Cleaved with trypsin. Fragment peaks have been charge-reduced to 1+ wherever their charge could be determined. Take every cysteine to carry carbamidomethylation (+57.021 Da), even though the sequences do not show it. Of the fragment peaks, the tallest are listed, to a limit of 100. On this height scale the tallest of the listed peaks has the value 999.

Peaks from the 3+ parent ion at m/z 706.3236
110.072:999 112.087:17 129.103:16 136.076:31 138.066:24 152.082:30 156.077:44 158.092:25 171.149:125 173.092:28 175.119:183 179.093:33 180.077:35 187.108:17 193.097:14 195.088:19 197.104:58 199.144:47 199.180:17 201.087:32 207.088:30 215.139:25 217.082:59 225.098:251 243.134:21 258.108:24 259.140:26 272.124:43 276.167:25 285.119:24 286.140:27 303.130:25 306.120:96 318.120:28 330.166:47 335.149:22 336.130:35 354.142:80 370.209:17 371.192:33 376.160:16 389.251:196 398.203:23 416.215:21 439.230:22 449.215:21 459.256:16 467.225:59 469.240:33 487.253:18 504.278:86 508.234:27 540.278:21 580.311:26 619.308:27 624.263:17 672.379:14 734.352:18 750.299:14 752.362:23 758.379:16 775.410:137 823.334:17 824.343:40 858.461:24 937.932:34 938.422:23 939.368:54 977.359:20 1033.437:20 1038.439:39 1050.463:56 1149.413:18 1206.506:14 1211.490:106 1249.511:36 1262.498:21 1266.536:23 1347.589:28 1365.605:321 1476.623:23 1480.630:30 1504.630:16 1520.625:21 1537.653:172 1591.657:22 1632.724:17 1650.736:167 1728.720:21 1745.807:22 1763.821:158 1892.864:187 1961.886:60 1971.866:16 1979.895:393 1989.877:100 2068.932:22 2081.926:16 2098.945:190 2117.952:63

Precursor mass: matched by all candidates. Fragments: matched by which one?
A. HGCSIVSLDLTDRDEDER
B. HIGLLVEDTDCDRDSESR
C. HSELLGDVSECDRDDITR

C fits best. Matching the b and y ions to the spectrum gives 3 for A, 3 for B and 21 for C.

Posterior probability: 99%
Fragment annotation:
110.072	imm. H
1979.895	y17
1365.605	y11
225.098	b2
389.251	y3
1892.864	y16
175.119	y1
1537.653	y13
1650.736	y14
1763.821	y15
775.410	y6
504.278	y4
354.142	b3
1961.886	y17-H2O
217.082	int. SE
467.225	b4
197.104	a2
1050.463	y8
330.166	int. SEL
272.124	int. GDV
1249.511	y10-NH3
336.130	b3-H2O
937.932	y16-H2O++
1480.630	y12
207.088	b2-H2O
1347.589	y11-H2O
286.140	int. LGD
619.308	y5
580.311	b5
259.140	y2-NH3
158.092	y1-NH3
276.167	y2
215.139	int. IT
1266.536	y10
938.422	y16-H2O++ M+1
752.362	b7
439.230	a4
1745.807	y15-H2O
1520.625	y13-NH3
449.215	b4-H2O
243.134	int. EL
1728.720	b15
1033.437	y8-NH3
734.352	b7-H2O
487.253	y4-NH3
112.087	imm. R-NH3
187.108	int. VS
1632.724	y14-H2O
758.379	y6-NH3